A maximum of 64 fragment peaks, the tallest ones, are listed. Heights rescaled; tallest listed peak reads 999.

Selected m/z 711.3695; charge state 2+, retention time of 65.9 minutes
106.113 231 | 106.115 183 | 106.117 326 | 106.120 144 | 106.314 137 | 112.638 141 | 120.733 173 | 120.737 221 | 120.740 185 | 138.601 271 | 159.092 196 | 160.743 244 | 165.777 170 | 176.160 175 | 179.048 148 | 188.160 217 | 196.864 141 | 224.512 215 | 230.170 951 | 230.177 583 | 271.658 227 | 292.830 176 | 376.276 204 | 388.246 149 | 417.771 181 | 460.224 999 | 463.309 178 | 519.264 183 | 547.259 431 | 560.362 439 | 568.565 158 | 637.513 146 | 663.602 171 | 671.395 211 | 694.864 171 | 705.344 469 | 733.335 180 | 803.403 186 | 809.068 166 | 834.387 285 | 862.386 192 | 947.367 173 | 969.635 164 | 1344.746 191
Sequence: [TMT6plex]-DDSWEPSK[TMT6plex], firm, 99%
Calculated monoisotopic mass: 1420.7240 Da
Matched intensity: 44%
Backbone bonds with an ion: 6 of 7
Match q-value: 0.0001
Neutral mass: 1420.724 Da
Explained peaks: 460.224 (b2) | 230.170 (cleaved tag) | 705.344 (a4) | 560.362 (y3) | 547.259 (b3) | 834.387 (a5) | 671.395 (y4-H2O) | 376.276 (y1) | 159.092 (imm W) | 862.386 (b5) | 519.264 (a3) | 733.335 (b4) | 463.309 (y2)

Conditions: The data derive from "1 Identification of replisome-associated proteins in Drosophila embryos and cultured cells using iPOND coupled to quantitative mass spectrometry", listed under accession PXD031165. Taxonomy: Drosophila melanogaster. Sample details: material: whole embryos; time: 3-5 h after egg laying (post-MZT); extract: iPOND streptavidin pull-down of EdU-labelled nascent chromatin; multiplexed conditions: EdU pulse and thymidine chase replicates. The peptides result from digestion with trypsin. Spectra were acquired by HCD fragmentation.